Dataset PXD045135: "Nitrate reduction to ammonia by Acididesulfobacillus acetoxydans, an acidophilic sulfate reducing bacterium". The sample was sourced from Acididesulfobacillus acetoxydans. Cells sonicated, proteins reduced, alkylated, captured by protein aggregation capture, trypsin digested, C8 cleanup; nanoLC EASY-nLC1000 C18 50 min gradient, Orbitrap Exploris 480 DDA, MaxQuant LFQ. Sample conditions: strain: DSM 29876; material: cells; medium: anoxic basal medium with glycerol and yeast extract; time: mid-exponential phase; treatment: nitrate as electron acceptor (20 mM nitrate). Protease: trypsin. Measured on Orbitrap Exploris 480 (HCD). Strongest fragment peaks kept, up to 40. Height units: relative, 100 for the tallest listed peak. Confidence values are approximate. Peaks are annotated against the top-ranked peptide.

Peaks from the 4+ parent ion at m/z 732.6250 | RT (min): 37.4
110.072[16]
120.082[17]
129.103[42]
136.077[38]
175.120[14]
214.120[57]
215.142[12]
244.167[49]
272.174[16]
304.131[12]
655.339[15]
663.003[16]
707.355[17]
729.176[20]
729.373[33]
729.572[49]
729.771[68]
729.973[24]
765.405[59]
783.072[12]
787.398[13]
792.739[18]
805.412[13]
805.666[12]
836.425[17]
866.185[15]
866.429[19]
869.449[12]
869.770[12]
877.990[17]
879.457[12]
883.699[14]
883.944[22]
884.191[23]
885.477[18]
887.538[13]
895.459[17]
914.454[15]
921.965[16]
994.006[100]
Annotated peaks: y1 175.120, y7 765.405, y17²⁺ 994.006, y17³⁺ 663.003, b2 214.120, imm. H 110.072, imm. F 120.082, imm. Y 136.077
Assignment: VNVTLEDGIPYLNHAEFHLPVGEAHR
Certainty: tentative